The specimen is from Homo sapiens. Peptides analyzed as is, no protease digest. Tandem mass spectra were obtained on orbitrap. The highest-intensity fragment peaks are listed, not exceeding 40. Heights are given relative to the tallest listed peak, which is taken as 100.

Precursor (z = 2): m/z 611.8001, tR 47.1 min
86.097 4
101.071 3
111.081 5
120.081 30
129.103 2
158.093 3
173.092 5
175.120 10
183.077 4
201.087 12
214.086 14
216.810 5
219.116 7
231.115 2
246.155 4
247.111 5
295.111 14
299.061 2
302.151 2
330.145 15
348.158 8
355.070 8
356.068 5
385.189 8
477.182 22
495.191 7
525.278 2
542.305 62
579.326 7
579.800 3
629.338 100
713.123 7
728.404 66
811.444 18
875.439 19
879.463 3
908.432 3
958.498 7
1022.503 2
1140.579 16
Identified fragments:
| m/z | ion |
|---|---|
| 175.120 | y1 +R |
| 246.155 | y2 +A |
| 542.305 | y5 +PAQ |
| 629.338 | y6 +S |
| 728.404 | y7 +V |
| 875.439 | y8 +M[Oxidation] |
| 1022.503 | y9 +F |
| 201.087 | b2 +EA |
| 348.158 | b3 +F |
| 495.191 | b4 +M[Oxidation] |
| 158.093 | y1-NH3 |
| 525.278 | y5-NH3 |
| 811.444 | y8-CH4SO |
| 183.077 | b2-H2O |
| 330.145 | b3-H2O |
| 477.182 | b4-H2O |
| 173.092 | a2 |
| 579.800 | parent-CH4SO^2 |
| 219.116 | int(M[Oxidation]V-CO) |
| 247.111 | int(M[Oxidation]V) |
| 295.111 | int(FM[Oxidation]) |
| 101.071 | imm. Q |
| 120.081 | imm. F |
Hits:
1) EAFM[Oxidation]VSPAQAR - confident, 99%
Molecular formula: C52H83N15O17S | Monoisotopic mass: 1221.5812 Da | Error: +3.6 ppm | Explained intensity: 81% | Bonds covered: 7 of 10 | Protein: Neuralized-like protein 4 (NEURL4, Q96JN8) | Residues: 242-252 | Protein's organism: Homo sapiens | Measured neutral mass: 1221.586 Da | Residues the ladder does not order: E1-A2, P7-Q9